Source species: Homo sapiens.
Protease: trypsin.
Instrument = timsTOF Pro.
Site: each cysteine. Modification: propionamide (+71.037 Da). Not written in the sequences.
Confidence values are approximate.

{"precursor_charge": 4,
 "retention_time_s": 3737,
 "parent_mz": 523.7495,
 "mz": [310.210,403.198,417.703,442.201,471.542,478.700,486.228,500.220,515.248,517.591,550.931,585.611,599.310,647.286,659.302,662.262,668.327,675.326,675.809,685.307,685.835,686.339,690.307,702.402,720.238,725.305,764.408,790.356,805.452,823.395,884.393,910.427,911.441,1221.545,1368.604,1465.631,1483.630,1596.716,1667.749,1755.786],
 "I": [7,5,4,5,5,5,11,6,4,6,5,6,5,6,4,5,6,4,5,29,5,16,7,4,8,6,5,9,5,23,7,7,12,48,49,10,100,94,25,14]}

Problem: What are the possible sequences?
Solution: [Gln->pyro-Glu]-QIISALDFCHSHSICHR (prob. 0.99)

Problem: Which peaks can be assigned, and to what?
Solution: 310.210 a3, 403.198 y6-H2O^2, 486.228 y3, 515.248 y8-H2O^2, 585.611 y14^3, 599.310 y4, 668.327 y5-H2O, 675.809 y10-H2O^2, 686.339 y5, 790.356 y12-NH3^2, 823.395 y6, 910.427 y7, 1221.545 y9, 1368.604 y10, 1465.631 y11-H2O, 1483.630 y11, 1596.716 y12, 1667.749 y13

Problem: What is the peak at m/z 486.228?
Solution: The m/z 486.228 peak is y3, meaning the last 3 residues (CHR), charge 1+.